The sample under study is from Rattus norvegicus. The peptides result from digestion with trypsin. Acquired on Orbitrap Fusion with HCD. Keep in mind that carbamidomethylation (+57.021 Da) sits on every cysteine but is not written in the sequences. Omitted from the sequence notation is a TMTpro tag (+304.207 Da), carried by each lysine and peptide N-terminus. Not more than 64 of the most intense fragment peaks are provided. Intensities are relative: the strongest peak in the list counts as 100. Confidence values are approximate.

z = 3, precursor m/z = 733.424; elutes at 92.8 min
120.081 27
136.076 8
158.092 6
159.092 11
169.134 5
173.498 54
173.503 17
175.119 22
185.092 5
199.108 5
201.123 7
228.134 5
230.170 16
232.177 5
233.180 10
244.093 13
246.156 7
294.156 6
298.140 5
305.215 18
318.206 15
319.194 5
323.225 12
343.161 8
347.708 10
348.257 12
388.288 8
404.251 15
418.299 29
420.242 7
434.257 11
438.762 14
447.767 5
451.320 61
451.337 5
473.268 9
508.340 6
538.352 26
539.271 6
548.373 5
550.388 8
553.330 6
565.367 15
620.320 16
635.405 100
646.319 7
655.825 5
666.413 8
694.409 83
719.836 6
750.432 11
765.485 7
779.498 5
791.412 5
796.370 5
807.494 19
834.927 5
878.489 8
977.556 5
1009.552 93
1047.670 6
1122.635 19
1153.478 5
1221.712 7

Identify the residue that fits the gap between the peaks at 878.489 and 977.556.
It works out to 99.067, which fits valine (V) (residue mass 99.068).

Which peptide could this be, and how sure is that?
1. LFEISDIVVQDPSK (prob. 0.99)

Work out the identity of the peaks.
635.405 → y3
1009.552 → b6
694.409 → b3
451.320 → y1
418.299 → b1
120.081 → Imm-F
538.352 → y2
807.494 → b4
1122.635 → b7
305.215 → intact tag
318.206 → y3++
565.367 → b2
244.093 → QD internal
750.432 → y4
666.413 → a3
343.161 → VQD internal
878.489 → y5
1221.712 → b8
201.123 → IS internal
228.134 → VQ internal
977.556 → y6
185.092 → PS internal
779.498 → a4

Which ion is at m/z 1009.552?
That's b6 at m/z 1009.552, in other words the first 6 residues (LFEISD), charge 1+.

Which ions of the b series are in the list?
b1, b2, b3, b4, b6, b7 and b8.

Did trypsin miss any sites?
None.

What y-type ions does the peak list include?
y1, y2, y3, y4, y5 and y6.